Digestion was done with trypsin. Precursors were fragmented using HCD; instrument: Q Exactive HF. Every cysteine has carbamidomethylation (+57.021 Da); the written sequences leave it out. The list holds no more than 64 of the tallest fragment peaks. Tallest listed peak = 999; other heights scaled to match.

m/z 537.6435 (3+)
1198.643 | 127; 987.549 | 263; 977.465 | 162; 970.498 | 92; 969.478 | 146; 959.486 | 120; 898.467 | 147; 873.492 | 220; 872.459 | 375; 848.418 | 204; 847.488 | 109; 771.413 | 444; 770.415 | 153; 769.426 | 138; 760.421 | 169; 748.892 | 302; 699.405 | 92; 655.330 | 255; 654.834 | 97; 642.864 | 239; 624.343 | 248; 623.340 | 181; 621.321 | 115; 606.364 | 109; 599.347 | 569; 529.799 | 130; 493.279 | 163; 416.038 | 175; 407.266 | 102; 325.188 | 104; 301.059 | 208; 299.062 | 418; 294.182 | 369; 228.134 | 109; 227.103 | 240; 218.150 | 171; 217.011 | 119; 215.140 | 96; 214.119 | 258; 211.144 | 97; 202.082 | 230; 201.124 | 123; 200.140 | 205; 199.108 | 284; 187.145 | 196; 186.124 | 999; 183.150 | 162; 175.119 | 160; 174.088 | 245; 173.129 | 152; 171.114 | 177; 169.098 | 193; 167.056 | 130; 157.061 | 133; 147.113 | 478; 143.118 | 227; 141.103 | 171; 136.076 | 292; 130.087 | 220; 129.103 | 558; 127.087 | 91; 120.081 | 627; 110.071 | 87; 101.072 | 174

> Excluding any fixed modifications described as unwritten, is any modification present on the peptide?
Negative.

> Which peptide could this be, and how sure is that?
NVLSPLNLEEVQKK, 0.99

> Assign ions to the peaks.
101.072,imm. Q
129.103,y1-H2O+
130.087,y1-NH3+
147.113,y1+
186.124,a2+
214.119,b2+
325.188,int. PLN
493.279,b5-H2O+
599.347,y10++
606.364,b6-H2O+
642.864,y11++
699.405,y12++
760.421,y6+
987.549,y8+

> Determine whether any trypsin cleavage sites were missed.
1, namely after K13.

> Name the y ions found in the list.
y1, y6, y8, y10, y11 and y12.